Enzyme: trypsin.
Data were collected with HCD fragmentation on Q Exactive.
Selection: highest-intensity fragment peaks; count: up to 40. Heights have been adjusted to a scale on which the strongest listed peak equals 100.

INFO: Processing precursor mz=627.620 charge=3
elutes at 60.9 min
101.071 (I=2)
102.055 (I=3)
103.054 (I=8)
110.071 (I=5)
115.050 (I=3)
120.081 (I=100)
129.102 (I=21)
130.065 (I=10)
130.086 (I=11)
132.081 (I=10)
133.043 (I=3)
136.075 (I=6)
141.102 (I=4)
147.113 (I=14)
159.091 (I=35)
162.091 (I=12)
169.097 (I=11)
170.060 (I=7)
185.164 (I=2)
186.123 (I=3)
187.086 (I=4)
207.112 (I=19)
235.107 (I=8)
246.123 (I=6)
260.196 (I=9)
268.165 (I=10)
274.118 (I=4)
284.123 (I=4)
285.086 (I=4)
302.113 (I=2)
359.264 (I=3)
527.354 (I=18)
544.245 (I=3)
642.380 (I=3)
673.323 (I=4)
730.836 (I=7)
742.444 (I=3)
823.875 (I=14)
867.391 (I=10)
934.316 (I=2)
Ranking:
1. FSWDNC(cam)DEGKDPAVIK (99%)
PTMs: carbamidomethylation on C6 | Monoisotopic mass: 1879.8411 Da | Explained intensity: 80% | Precursor neutral mass: 1879.838 Da | Cleavage: one end was not made by the enzyme | Order taken from the database: N5-K10, P12-A13
Peak annotations: 147.11 is y1, 260.20 is y2, 359.26 is y3, 527.35 is y5, 642.38 is y6, 673.32 is y12²⁺, 730.84 is y13²⁺, 823.88 is y14²⁺, 867.39 is y15²⁺, 235.11 is b2, 129.10 is y1-H2O, 130.09 is y1-NH3, 207.11 is a2, 141.10 is internal PA-CO, 169.10 is internal PA, 186.12 is internal GK, 246.12 is internal SW-CO, 268.17 is internal PAV, 274.12 is internal SW, 284.12 is internal DPA, 302.11 is internal WD, 102.06 is Imm-E, 120.08 is Imm-F, 133.04 is Imm-C(cam), 159.09 is Imm-W